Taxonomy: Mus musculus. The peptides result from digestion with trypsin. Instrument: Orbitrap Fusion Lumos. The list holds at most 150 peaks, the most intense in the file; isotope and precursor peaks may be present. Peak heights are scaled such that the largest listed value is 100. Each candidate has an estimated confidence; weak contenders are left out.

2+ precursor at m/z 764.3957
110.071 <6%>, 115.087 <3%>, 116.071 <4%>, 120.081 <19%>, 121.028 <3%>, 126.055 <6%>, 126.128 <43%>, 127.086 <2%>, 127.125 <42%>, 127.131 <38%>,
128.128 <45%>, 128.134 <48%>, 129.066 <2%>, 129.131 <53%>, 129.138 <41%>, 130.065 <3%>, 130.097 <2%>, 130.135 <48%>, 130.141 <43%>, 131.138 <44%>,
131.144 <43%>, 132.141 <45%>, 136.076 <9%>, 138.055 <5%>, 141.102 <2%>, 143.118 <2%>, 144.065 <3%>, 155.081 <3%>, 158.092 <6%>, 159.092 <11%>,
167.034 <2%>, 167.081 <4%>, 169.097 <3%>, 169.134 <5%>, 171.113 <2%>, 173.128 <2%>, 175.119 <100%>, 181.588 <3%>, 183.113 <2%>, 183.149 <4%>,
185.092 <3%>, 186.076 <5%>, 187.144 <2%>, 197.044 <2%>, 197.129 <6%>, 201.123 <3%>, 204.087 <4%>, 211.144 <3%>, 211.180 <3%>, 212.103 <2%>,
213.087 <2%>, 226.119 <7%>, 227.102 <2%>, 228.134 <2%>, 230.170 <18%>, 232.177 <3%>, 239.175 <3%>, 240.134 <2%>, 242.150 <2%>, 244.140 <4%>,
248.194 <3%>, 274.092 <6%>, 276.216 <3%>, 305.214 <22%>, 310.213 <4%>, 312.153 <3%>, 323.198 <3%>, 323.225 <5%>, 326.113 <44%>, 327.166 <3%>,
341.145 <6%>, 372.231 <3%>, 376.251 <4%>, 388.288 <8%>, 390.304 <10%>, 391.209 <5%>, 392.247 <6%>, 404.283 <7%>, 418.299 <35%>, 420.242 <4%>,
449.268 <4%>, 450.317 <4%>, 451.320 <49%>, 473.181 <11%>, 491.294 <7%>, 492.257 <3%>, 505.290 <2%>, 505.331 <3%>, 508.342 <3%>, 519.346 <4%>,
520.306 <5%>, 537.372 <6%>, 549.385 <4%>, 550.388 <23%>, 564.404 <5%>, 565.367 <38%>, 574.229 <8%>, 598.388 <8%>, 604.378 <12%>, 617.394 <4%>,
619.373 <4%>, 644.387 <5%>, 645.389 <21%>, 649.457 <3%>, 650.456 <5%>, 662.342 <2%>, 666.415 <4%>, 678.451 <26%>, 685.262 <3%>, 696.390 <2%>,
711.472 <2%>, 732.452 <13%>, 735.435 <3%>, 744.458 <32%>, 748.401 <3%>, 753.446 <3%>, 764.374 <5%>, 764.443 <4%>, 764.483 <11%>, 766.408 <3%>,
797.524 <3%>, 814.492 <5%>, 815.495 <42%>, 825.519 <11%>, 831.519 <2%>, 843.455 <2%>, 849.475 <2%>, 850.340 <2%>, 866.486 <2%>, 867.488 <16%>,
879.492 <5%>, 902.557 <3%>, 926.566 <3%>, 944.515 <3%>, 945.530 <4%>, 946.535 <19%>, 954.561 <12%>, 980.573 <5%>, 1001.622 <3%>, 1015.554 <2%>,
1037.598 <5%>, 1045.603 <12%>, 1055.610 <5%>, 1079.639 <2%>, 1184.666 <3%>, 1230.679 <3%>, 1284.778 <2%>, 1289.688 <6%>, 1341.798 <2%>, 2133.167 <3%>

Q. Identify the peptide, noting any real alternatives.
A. [TMTpro]-LFIFETFC[Trioxidation]R
Match probability: 0.90

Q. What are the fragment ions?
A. 175.12 y1 | 326.11 y2 | 473.18 y3 | 574.23 y4 | 850.34 y6 | 418.30 b1 | 565.37 b2 | 678.45 b3 | 825.52 b4 | 954.56 b5 | 1055.61 b6 | 158.09 y1-17 | 685.26 y5-18 | 1037.60 b6-18 | 1184.67 b7-18 | 390.30 a1 | 537.37 a2 | 650.46 a3 | 797.52 a4 | 926.57 a5 | 120.08 immonium F | 305.21 whole tag | 126.13 tag reporter | 127.13 tag reporter | 127.13 tag reporter | 128.13 tag reporter | 128.13 tag reporter | 129.13 tag reporter | 129.14 tag reporter | 130.14 tag reporter | 130.14 tag reporter | 131.14 tag reporter | 131.14 tag reporter | 132.14 tag reporter